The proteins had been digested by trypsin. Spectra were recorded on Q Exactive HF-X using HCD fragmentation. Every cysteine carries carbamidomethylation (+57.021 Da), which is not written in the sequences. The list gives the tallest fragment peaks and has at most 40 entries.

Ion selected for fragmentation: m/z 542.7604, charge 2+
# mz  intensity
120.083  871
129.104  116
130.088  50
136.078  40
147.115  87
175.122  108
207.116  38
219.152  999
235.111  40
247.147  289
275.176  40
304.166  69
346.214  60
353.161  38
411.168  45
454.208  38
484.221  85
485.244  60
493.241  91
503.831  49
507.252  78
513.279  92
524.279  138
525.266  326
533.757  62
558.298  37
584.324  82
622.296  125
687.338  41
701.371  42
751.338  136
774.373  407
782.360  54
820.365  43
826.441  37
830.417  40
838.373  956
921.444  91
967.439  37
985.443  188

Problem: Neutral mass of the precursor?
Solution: 1083.506 Da, where the mass equals 2 times (m/z − 1.00728).

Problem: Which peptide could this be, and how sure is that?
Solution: VFSEEM(+15.99)AQK
Match probability: 0.99
Alternatives: none

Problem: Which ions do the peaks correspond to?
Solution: {"a2": 219.152, "y7": 838.373, "immonium F": 120.083, "y7-CH4SO": 774.373, "b2": 247.147, "y8": 985.443, "y6": 751.338, "y5": 622.296, "y1-H2O": 129.104, "y8-CH4SO": 921.444, "y1": 147.115, "y8-H2O++": 484.221, "p-H2O++": 533.757, "y3": 346.214, "y1-NH3": 130.088, "y7-H2O": 820.365, "y6-CH4SO": 687.338, "int. FS": 235.111, "y2": 275.176, "int. FS-CO": 207.116, "y8-H2O": 967.439, "y5-CH4SO": 558.298}

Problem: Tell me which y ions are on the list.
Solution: y1, y2, y3, y5, y6, y7 and y8.

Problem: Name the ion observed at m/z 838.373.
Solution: The annotation at m/z 838.373 is y7, which stands for the last 7 residues (SEEMAQK), charge 1+.

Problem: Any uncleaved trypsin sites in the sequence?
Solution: No, none.

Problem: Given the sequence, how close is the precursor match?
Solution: Error in ppm: +14.4 (calculated m/z 542.7526).